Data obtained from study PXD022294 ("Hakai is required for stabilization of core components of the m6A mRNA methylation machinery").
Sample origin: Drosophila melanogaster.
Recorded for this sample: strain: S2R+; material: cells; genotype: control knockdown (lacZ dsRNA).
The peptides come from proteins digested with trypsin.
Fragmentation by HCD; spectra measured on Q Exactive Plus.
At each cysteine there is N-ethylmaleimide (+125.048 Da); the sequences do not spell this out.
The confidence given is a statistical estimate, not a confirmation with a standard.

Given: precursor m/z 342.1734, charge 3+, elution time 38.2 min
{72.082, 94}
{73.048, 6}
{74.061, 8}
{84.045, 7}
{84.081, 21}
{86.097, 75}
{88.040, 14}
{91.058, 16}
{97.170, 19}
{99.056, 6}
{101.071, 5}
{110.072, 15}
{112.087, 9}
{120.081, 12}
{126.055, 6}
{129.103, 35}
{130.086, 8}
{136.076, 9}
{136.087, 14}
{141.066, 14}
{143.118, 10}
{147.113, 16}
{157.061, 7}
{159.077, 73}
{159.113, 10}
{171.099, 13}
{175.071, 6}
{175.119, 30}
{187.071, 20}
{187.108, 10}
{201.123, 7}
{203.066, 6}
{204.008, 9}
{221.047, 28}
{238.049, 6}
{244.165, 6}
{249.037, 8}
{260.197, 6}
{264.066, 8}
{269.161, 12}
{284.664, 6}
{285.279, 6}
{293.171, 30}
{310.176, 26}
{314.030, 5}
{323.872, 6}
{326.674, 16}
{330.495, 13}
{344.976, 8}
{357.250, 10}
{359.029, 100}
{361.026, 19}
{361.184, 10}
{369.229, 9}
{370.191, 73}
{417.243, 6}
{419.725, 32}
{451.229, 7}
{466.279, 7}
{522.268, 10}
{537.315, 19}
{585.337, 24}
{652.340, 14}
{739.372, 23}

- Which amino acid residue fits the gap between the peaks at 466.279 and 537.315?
  Spacing 71.036 -> alanine (A), residue mass 71.037.

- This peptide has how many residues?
  9 residues in total.

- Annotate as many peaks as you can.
  y1 175.119
y3 466.279
y4 537.315
y4++ 269.161
y5 652.340
y5++ 326.674
y6 739.372
y6++ 370.191
y7++ 419.725
b2 187.071
y6-H2O++ 361.184
a1 88.040
a2 159.077
imm(V) 72.082
imm(K-NH3) 84.081
imm(R-NH3) 112.087
imm(Y) 136.076

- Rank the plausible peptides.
  DAVSDAYKR
Confidence: almost certain, 99%

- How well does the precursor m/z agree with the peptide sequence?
  m/z calculated: 342.1735. Resulting error: -0.1 ppm.

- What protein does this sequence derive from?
  Condensin complex subunit 1 (Cap-D2, Q9VAJ1), residues 656 to 664.